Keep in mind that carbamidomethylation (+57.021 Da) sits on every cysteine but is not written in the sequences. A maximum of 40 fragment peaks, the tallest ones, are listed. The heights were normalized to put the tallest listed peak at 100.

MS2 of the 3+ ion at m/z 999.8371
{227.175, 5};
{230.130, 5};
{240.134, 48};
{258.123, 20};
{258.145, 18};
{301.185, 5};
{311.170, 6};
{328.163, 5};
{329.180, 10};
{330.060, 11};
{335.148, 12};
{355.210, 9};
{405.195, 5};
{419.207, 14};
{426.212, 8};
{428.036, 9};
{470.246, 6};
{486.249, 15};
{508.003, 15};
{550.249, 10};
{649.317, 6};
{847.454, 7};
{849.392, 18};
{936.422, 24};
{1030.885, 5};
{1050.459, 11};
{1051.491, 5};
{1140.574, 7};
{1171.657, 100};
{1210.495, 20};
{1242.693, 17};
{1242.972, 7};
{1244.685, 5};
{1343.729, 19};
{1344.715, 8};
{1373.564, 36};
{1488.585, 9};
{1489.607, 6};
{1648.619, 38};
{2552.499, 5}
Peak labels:
b2: 227.175
y3-CH4SO: 355.210
y3: 419.207
y4-CH4SO: 486.249
y4: 550.249
y5: 649.317
y7-CH4SO: 847.454
y10: 1140.574
Leading candidate: ILLTDSVSSVQIEDAASQSAAYVVMPM(+15.99)R
Conf.: weak, 60%

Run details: Proteolysis was carried out with trypsin.